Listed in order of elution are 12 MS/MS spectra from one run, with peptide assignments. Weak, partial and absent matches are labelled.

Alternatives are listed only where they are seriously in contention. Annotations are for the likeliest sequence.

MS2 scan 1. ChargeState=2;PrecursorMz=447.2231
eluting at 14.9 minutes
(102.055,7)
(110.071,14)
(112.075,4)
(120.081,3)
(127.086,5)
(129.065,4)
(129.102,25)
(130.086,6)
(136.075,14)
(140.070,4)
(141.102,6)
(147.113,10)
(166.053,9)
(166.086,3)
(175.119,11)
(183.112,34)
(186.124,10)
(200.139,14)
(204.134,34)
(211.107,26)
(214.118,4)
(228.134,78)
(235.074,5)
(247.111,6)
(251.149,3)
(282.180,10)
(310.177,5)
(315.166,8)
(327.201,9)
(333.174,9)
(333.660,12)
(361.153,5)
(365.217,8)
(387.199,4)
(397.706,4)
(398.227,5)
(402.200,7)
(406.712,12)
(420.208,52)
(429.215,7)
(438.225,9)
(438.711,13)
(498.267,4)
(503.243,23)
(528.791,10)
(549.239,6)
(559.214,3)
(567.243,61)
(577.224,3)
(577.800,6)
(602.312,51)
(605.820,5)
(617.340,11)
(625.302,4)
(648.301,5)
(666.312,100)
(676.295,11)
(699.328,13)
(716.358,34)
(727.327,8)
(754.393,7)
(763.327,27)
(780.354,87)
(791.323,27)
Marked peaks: 147.113 y1 | 204.134 y2 | 333.174 y3 | 420.208 y4 | 567.243 y5 | 666.312 y6 | 333.660 y6++ | 780.354 y7 | 228.134 b2 | 327.201 b3 | 129.102 y1-H2O | 130.086 y1-NH3 | 186.124 y2-H2O | 315.166 y3-H2O | 402.200 y4-H2O | 503.243 y5-CH4SO | 602.312 y6-CH4SO | 648.301 y6-H2O | 716.358 y7-CH4SO | 763.327 y7-NH3 | 211.107 b2-NH3 | 310.177 b3-NH3 | 200.139 a2 | 438.711 prec-NH3++ | 214.118 internal-NV | 235.074 internal-M[Oxidation]S | 247.111 internal-VM[Oxidation] | 361.153 internal-NVM[Oxidation] | 102.055 immonium E
Candidate: LNVM[Oxidation]SEGK (prob. 0.99)
Modifications: oxidation on M4; Explained intensity: 72%; Backbone bonds with an ion: 7 of 7

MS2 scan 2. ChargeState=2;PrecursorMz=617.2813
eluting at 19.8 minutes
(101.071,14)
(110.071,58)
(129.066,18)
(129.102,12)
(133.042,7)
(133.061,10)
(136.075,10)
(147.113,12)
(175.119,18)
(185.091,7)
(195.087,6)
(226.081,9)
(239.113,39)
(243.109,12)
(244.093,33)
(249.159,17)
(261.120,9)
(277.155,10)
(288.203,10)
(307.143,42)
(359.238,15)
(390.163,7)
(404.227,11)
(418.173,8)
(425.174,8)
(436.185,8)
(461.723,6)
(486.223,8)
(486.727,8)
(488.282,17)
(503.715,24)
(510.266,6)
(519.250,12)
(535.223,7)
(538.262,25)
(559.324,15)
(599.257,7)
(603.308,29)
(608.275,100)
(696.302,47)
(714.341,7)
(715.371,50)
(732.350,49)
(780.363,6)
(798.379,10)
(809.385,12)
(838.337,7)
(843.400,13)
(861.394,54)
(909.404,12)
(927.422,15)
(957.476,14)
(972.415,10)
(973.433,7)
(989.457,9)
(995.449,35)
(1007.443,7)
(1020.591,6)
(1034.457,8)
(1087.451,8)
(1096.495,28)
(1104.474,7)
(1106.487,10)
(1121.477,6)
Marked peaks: 147.113 y1 | 307.143 y2 | 436.185 y3 | 696.302 y5 | 809.385 y6 | 995.449 y8 | 1096.495 y9 | 239.113 b2 | 425.174 b4 | 538.262 b5 | 798.379 b7 | 927.422 b8 | 1087.451 b9 | 129.102 y1-H2O | 418.173 y3-H2O | 780.363 b7-H2O | 909.404 b8-H2O | 535.223 b9-H2O++ | 510.266 a5 | 608.275 prec-H2O++ | 261.120 internal-PY | 390.163 internal-PYE | 110.071 immonium H | 133.042 immonium C(cam) | 136.075 immonium Y
Candidate: HTGEIPYEC[Carbamidomethyl]K (prob. 0.50) or HTGELPYEC[Carbamidomethyl]K (prob. 0.50)
The sequence fits with Ile and with Leu.

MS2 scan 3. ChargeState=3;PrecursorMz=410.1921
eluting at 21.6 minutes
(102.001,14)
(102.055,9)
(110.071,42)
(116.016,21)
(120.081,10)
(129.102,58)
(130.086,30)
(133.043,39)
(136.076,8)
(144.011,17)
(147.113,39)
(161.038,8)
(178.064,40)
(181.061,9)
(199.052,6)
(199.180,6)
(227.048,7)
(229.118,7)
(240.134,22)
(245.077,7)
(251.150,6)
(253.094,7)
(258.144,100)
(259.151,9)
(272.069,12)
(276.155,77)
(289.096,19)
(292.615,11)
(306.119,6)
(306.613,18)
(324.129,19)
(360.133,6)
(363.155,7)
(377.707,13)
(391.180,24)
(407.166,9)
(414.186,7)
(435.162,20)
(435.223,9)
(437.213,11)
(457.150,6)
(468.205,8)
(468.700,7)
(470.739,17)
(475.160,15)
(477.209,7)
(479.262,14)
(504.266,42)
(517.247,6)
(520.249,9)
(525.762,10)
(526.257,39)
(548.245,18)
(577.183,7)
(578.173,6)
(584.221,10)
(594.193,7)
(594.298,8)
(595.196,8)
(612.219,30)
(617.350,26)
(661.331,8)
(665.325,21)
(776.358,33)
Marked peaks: 147.113 y1 | 276.155 y2 | 391.180 y3 | 504.266 y4 | 617.350 y5 | 377.707 y6++ | 435.223 y7++ | 470.739 y8++ | 289.096 b2 | 360.133 b3 | 475.160 b4 | 612.219 b5 | 306.613 b5++ | 363.155 b6++ | 477.209 b8++ | 129.102 y1-H2O | 130.086 y1-NH3 | 258.144 y2-H2O | 525.762 y9-H2O++ | 526.257 y9-NH3++ | 272.069 b2-NH3 | 457.150 b4-H2O | 595.196 b5-NH3 | 468.205 b8-H2O++ | 468.700 b8-NH3++ | 133.043 a1 | 584.221 a5 | 229.118 internal-LD | 245.077 internal-DE | 251.150 internal-HL | 253.094 internal-DH | 324.129 internal-ADH | 437.213 internal-ADHL | 479.262 internal-DHLL | 102.055 immonium E | 110.071 immonium H | 259.151 y2-H2O M+1
Candidate: C[Carbamidomethyl]QADHLLDEK (prob. 0.99)
Modifications: carbamidomethylation on C1; Explained intensity: 70%; Backbone bonds with an ion: 8 of 9

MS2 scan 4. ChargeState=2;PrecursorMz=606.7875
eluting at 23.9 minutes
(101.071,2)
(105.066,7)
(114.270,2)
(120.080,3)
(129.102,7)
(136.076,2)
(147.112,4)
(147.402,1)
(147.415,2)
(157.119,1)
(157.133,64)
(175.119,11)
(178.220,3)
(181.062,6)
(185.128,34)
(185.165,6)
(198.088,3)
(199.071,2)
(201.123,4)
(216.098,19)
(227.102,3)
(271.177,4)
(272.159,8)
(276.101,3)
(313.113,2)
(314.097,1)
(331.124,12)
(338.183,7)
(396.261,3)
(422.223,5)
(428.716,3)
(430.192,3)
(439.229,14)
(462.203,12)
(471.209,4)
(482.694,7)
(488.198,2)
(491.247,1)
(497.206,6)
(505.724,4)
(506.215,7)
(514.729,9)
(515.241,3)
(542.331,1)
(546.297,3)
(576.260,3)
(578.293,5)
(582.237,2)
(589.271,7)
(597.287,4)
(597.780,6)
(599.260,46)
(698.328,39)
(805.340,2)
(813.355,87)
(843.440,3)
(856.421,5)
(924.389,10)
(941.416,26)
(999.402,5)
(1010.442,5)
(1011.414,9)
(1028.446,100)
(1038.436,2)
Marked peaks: 175.119 y1 | 338.183 y2 | 439.229 y3 | 599.260 y4 | 698.328 y5 | 813.355 y6 | 941.416 y7 | 471.209 y7++ | 1028.446 y8 | 514.729 y8++ | 185.128 b2 | 272.159 b3 | 515.241 b5 | 582.237 y4-NH3 | 924.389 y7-NH3 | 462.203 y7-H2O++ | 1010.442 y8-H2O | 1011.414 y8-NH3 | 505.724 y8-H2O++ | 506.215 y8-NH3++ | 597.287 b6-NH3 | 157.133 a2 | 597.780 prec-H2O++ | 198.088 internal-SQ-H2O | 201.123 internal-LS | 216.098 internal-SQ | 313.113 internal-SQD-H2O | 331.124 internal-SQD | 430.192 internal-SQDV | 101.071 immonium Q | 136.076 immonium Y
Candidate: ALSQDVC[Carbamidomethyl]TYR (prob. 0.99)
Modifications: carbamidomethylation on C7; Explained intensity: 82%; Backbone bonds with an ion: 8 of 9

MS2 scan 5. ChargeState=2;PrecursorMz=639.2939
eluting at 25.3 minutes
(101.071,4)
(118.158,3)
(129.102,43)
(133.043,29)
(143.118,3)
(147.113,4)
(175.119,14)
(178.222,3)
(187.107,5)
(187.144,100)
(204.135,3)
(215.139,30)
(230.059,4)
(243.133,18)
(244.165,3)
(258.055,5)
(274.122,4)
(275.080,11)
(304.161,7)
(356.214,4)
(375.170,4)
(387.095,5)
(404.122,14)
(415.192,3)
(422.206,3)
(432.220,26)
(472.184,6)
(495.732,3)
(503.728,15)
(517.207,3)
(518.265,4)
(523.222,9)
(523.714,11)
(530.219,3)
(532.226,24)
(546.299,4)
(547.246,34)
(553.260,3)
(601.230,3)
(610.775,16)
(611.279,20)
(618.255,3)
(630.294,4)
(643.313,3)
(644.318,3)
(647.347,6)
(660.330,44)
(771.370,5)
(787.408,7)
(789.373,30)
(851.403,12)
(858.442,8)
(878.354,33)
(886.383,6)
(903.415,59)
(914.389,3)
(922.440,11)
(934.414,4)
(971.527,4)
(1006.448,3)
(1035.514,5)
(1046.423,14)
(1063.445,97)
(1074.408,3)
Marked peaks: 175.119 y1 | 304.161 y2 | 432.220 y3 | 547.246 y4 | 660.330 y5 | 789.373 y6 | 903.415 y7 | 1063.445 y8 | 532.226 y8++ | 215.139 b2 | 375.170 b3 | 618.255 b5 | 415.192 y3-NH3 | 530.219 y4-NH3 | 886.383 y7-NH3 | 1046.423 y8-NH3 | 523.222 y8-H2O++ | 523.714 y8-NH3++ | 472.184 b4-NH3 | 601.230 b5-NH3 | 187.144 a2 | 243.133 internal-EL | 274.122 internal-LC[Carbamidomethyl] | 275.080 internal-C[Carbamidomethyl]N | 404.122 internal-C[Carbamidomethyl]NE | 517.207 internal-LC[Carbamidomethyl]NE | 101.071 immonium Q | 133.043 immonium C(cam)
Candidate: TLC[Carbamidomethyl]NELDQER (prob. 0.99)
Modifications: carbamidomethylation on C3; Explained intensity: 70%; Backbone bonds with an ion: 8 of 9

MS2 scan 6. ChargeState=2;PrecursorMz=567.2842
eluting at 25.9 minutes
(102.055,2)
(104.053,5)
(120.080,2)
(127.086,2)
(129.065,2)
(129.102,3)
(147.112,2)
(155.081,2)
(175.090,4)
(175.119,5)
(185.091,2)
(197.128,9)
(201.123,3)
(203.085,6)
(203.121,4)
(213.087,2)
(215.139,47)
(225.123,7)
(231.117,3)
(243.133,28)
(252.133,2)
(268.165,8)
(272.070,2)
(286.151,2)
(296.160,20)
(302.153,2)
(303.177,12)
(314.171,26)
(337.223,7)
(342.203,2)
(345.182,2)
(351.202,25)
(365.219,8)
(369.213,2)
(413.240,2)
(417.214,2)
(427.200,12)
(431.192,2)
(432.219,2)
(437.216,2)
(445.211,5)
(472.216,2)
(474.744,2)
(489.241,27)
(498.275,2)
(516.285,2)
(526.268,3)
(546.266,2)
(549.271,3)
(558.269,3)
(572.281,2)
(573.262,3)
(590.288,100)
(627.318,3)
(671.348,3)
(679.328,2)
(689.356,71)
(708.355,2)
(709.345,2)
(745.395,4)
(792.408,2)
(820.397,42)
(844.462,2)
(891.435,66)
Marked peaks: 175.119 y1 | 303.177 y2 | 432.219 y3 | 489.241 y4 | 590.288 y5 | 689.356 y6 | 345.182 y6++ | 820.397 y7 | 891.435 y8 | 243.133 b2 | 314.171 b3 | 445.211 b4 | 286.151 y2-NH3 | 472.216 y4-NH3 | 572.281 y5-H2O | 573.262 y5-NH3 | 671.348 y6-H2O | 437.216 y8-H2O++ | 225.123 b2-H2O | 296.160 b3-H2O | 427.200 b4-H2O | 526.268 b5-H2O | 627.318 b6-H2O | 102.055 a1 | 215.139 a2 | 417.214 a4 | 175.090 internal-AM-CO | 201.123 internal-VT | 203.085 internal-AM | 203.121 internal-MV-CO | 231.117 internal-MV | 302.153 internal-AMV | 104.053 immonium M
Candidate: ELAMVTGEQR (prob. 0.99)
Modifications: none; Explained intensity: 83%; Backbone bonds with an ion: 8 of 9

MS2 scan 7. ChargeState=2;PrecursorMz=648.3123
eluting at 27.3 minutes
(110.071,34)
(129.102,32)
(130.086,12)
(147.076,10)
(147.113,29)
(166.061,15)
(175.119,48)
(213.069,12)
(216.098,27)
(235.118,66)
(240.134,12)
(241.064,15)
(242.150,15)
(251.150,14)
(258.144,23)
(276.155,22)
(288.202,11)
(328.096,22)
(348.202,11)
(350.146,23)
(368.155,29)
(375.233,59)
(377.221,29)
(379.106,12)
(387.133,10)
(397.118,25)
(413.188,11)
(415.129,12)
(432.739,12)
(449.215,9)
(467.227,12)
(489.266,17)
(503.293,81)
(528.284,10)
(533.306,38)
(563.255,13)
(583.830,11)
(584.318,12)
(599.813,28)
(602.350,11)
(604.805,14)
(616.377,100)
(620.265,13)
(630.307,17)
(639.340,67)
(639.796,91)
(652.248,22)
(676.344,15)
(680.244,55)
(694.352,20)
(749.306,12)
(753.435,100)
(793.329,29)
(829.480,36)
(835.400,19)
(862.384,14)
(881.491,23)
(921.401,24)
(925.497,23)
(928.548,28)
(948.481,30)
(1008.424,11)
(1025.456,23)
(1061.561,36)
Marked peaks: 175.119 y1 | 288.202 y2 | 375.233 y3 | 503.293 y4 | 616.377 y5 | 753.435 y6 | 377.221 y6++ | 881.491 y7 | 528.284 y9++ | 241.064 b2 | 328.096 b3 | 415.129 b4 | 680.244 b6 | 793.329 b7 | 1008.424 b9 | 432.739 y7-NH3++ | 397.118 b4-H2O | 213.069 a2 | 387.133 a4 | 652.248 a6 | 639.796 prec-NH3++ | 216.098 internal-SQ | 242.150 internal-LQ | 251.150 internal-HL | 110.071 immonium H
Candidate: C[Pyro-carbamidomethyl]PSSQHLQSLR (prob. 0.75) or something else (prob. 0.25)

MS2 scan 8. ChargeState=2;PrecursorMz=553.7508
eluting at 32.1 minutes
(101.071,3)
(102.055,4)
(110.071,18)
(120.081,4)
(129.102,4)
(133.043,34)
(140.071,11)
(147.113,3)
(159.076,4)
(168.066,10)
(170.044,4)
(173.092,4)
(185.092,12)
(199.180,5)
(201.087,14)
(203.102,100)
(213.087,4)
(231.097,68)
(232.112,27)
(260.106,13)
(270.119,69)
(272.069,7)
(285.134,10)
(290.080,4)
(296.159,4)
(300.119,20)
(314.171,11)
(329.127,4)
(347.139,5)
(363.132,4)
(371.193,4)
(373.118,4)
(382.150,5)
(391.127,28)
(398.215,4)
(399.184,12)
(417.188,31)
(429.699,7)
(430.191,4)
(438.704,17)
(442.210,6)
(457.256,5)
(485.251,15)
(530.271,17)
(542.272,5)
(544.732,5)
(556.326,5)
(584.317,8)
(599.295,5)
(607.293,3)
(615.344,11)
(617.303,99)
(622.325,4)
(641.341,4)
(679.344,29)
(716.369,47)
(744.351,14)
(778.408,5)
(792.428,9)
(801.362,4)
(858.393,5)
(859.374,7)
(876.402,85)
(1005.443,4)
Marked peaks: 270.119 y3 | 417.188 y4 | 530.271 y5 | 617.303 y6 | 716.369 y7 | 876.402 y8 | 438.704 y8++ | 1005.443 y9 | 231.097 b2 | 391.127 b3 | 599.295 y6-H2O | 858.393 y8-H2O | 429.699 y8-H2O++ | 213.087 b2-H2O | 373.118 b3-H2O | 203.102 a2 | 363.132 a3 | 232.112 internal-C[Carbamidomethyl]V-CO | 260.106 internal-C[Carbamidomethyl]V | 272.069 internal-EC[Carbamidomethyl]-H2O | 285.134 internal-FH | 290.080 internal-EC[Carbamidomethyl] | 329.127 internal-C[Carbamidomethyl]VS-H2O | 347.139 internal-C[Carbamidomethyl]VS | 398.215 internal-LFH | 485.251 internal-SLFH | 102.055 immonium E | 110.071 immonium H | 120.081 immonium F | 133.043 immonium C(cam)
Candidate: TEC[Carbamidomethyl]VSLFHGG (prob. 0.99)
Modifications: carbamidomethylation on C3; Explained intensity: 74%; Backbone bonds with an ion: 7 of 9

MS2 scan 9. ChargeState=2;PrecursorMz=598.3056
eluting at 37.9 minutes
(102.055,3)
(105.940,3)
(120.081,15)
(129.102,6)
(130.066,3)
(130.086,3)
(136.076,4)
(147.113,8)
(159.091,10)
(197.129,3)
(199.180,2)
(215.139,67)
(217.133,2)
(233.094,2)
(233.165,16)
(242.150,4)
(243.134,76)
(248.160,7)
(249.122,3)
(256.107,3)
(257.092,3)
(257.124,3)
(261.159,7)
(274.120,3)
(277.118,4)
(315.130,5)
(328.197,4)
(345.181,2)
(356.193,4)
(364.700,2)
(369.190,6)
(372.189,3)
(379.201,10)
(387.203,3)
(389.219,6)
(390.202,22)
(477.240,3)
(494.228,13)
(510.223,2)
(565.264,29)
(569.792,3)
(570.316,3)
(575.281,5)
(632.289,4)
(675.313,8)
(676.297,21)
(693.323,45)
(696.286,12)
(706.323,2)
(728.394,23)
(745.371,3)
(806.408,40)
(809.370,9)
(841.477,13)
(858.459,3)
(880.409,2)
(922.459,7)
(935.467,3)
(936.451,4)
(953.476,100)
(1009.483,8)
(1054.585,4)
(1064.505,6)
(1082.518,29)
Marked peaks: 147.113 y1 | 248.160 y2 | 379.201 y3 | 494.228 y4 | 565.264 y5 | 693.323 y6 | 806.408 y7 | 953.476 y8 | 477.240 y8++ | 1082.518 y9 | 243.134 b2 | 390.202 b3 | 129.102 y1-H2O | 130.086 y1-NH3 | 675.313 y6-H2O | 676.297 y6-NH3 | 935.467 y8-H2O | 936.451 y8-NH3 | 1064.505 y9-H2O | 372.189 b3-H2O | 215.139 a2 | 233.094 internal-MT | 233.165 internal-FL-CO | 242.150 internal-LQ | 249.122 internal-EF-CO | 261.159 internal-FL | 277.118 internal-EF | 315.130 internal-QAD | 389.219 internal-FLQ | 102.055 immonium E | 120.081 immonium F
Candidate: IEFLQADMTK (prob. 0.99)
Modifications: none; Explained intensity: 77%; Backbone bonds with an ion: 9 of 9

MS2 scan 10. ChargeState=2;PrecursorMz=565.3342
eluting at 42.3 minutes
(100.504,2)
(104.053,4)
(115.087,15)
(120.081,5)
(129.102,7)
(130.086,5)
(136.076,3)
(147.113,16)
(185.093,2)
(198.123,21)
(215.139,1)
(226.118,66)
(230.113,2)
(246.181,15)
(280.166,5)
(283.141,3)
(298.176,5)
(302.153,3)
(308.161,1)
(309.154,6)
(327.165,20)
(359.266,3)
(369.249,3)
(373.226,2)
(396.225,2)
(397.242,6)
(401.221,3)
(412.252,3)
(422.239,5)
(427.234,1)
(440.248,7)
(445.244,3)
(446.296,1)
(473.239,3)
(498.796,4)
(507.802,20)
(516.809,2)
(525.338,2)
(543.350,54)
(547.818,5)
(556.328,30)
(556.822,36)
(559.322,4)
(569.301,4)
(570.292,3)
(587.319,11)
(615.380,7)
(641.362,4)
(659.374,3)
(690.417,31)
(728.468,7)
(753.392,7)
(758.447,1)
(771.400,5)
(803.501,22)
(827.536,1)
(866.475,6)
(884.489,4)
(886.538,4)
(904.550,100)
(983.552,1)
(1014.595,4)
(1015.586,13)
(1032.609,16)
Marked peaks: 147.113 y1 | 246.181 y2 | 359.266 y3 | 446.296 y4 | 543.350 y5 | 690.417 y6 | 803.501 y7 | 904.550 y8 | 1032.609 y9 | 516.809 y9++ | 226.118 b2 | 327.165 b3 | 440.248 b4 | 587.319 b5 | 771.400 b7 | 884.489 b8 | 983.552 b9 | 129.102 y1-H2O | 130.086 y1-NH3 | 525.338 y5-H2O | 886.538 y8-H2O | 1014.595 y9-H2O | 1015.586 y9-NH3 | 507.802 y9-H2O++ | 309.154 b3-H2O | 422.239 b4-H2O | 569.301 b5-H2O | 570.292 b5-NH3 | 753.392 b7-H2O | 866.475 b8-H2O | 198.123 a2 | 412.252 a4 | 559.322 a5 | 556.328 prec-H2O++ | 556.822 prec-NH3++ | 185.093 internal-PS | 215.139 internal-TL | 230.113 internal-QT | 280.166 internal-PSI-H2O | 298.176 internal-PSI | 397.242 internal-PSIV | 445.244 internal-LFPS | 120.081 immonium F
Candidate: PQTLFPSIVK (prob. 0.99)
Modifications: none; Explained intensity: 88%; Backbone bonds with an ion: 9 of 9

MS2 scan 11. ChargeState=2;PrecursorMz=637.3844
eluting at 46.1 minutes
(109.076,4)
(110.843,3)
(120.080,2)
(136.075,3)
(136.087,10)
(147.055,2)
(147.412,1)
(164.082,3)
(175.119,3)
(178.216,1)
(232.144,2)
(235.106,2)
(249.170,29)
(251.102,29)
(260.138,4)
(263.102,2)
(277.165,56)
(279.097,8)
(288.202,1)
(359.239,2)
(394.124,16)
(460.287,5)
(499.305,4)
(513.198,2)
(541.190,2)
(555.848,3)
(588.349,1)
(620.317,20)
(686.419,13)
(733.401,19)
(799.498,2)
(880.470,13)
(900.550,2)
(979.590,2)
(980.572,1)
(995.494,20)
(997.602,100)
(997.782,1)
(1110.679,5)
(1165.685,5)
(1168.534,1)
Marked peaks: 175.119 y1 | 686.419 y6 | 799.498 y7 | 900.550 y8 | 997.602 y9 | 499.305 y9++ | 1110.679 y10 | 555.848 y10++ | 164.082 b1 | 277.165 b2 | 588.349 b5 | 979.590 y9-H2O | 980.572 y9-NH3 | 136.087 a1 | 249.170 a2
Candidate: [Delta:H(2)C(2)]-HLPTLPTLLSR (prob. 0.60) or something else (prob. 0.40)

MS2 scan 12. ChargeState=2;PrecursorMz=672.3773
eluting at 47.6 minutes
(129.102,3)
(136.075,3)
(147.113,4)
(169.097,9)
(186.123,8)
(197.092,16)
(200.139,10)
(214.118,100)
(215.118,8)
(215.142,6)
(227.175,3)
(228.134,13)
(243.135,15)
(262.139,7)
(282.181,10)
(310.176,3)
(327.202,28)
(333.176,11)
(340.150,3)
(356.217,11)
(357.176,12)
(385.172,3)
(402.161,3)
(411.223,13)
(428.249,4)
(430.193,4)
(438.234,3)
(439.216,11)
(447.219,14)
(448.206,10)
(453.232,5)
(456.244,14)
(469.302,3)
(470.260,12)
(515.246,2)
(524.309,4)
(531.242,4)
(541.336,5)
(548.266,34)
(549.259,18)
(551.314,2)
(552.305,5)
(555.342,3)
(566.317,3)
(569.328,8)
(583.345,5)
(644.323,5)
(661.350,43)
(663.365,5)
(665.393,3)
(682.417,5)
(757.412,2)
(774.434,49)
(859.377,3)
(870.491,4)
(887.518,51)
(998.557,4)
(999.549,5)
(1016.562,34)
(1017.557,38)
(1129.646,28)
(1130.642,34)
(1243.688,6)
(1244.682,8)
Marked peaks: 147.113 y1 | 262.139 y2 | 333.176 y3 | 447.219 y4 | 548.266 y5 | 661.350 y6 | 774.434 y7 | 887.518 y8 | 1016.562 y9 | 1129.646 y10 | 1243.688 y11 | 214.118 b2 | 327.202 b3 | 456.244 b4 | 569.328 b5 | 682.417 b6 | 129.102 y1-H2O | 430.193 y4-NH3 | 531.242 y5-NH3 | 644.323 y6-NH3 | 757.412 y7-NH3 | 870.491 y8-NH3 | 998.557 y9-H2O | 197.092 b2-NH3 | 310.176 b3-NH3 | 438.234 b4-H2O | 439.216 b4-NH3 | 551.314 b5-H2O | 552.305 b5-NH3 | 186.123 a2 | 428.249 a4 | 541.336 a5 | 663.365 prec-NH3++ | 200.139 internal-NL-CO | 215.142 internal-LT | 227.175 internal-LL | 228.134 internal-NL | 243.135 internal-LE | 356.217 internal-LEL | 357.176 internal-NLE | 402.161 internal-TNAD | 469.302 internal-LELL | 470.260 internal-NLEL | 215.118 b2 M+1 | 999.549 y9-H2O M+1 | 1017.557 y9 M+1 | 1130.642 y10 M+1 | 1244.682 y11 M+1
Candidate: VNLELLLTNADK as its M+1 isotope (prob. 0.90)
Modifications: none; Explained intensity: 88%; Backbone bonds with an ion: 11 of 11

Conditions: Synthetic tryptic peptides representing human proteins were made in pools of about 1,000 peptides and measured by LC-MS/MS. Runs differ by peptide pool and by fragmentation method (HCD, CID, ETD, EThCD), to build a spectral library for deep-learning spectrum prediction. Conditions of this sample: run type: standard; material: synthetic tryptic peptide pool. MS instrument: Orbitrap Fusion ETD | fragmentation: HCD. The peptides are synthetic standards.